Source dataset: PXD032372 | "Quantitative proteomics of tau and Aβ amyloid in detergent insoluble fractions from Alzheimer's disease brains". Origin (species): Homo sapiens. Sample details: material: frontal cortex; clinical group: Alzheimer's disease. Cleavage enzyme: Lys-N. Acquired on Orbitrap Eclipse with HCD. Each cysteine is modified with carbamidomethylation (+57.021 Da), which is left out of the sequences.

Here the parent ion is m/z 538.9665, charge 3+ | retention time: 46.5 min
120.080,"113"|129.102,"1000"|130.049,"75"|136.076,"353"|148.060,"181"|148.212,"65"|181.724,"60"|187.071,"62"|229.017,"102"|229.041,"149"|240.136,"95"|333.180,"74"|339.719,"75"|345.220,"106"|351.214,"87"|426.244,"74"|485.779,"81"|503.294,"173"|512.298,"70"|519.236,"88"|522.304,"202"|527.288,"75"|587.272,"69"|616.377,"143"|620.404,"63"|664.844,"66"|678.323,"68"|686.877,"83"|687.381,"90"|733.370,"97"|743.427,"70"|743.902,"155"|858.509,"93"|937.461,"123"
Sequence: KTVIVHGFTLGEKGE
Posterior probability: 90%
Mods: none | Chemical formula: C73H119N19O22 | Calculated monoisotopic mass: 1613.8777 Da | Intensity explained: 23% | Bonds covered: 6 of 14 | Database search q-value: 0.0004 | From protein: Isoleucine--tRNA ligase, mitochondrial (IARS2, Q9NSE4) | Residues whose order the peaks leave open: T2-H6, G7-F8, T9-L10, G11-E12, K13-G14
Annotated peaks:
148.06 y1
743.90 y14^2+
937.46 y9
120.08 immonium F
733.37 y7
519.24 y5
339.72 b6^2+
130.05 y1-H2O
333.18 y3
187.07 y2-H2O